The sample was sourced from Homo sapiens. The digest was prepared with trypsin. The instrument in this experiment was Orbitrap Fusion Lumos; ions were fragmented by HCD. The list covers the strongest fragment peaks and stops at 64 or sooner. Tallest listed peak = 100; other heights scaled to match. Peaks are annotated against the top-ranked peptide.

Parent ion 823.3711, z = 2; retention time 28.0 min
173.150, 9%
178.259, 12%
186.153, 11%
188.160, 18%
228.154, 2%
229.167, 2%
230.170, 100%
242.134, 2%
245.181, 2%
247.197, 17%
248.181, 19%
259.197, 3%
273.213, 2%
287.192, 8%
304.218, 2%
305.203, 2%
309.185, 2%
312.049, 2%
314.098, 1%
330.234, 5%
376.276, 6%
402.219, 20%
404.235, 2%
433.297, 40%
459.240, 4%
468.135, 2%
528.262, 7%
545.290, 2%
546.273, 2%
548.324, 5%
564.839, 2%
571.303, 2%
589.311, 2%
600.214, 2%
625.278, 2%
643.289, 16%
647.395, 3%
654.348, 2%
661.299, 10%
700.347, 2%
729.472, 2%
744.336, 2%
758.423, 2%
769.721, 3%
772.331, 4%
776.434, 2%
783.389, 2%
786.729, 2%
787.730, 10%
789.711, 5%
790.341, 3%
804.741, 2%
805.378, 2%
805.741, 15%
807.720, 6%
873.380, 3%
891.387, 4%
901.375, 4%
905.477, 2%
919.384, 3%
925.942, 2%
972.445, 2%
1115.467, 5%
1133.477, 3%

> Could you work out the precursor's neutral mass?
1644.728 Da, obtained as 2 × (m/z − 1.00728).

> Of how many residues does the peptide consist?
11 residues.

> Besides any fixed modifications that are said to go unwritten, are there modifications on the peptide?
Yes (a TMT 6/10/11-plex tag on the N-terminus, phosphorylation on S4 and a TMT 6/10/11-plex tag on K11).

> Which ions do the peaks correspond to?
230.17 -> whole tag, 259.20 -> a1, 287.19 -> b1, 376.28 -> y1, 402.22 -> b2, 433.30 -> y2, 459.24 -> b3, 528.26 -> b4-H3PO4, 548.32 -> y3, 643.29 -> b5-H3PO4, 647.40 -> y4, 758.42 -> y5-H2O, 772.33 -> b6-H3PO4, 776.43 -> y5, 901.38 -> b7-H3PO4, 905.48 -> y6, 1115.47 -> b9-H3PO4

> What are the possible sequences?
1. (+229.16)-GDGS(+79.97)DEEVDGK(+229.16) (confident)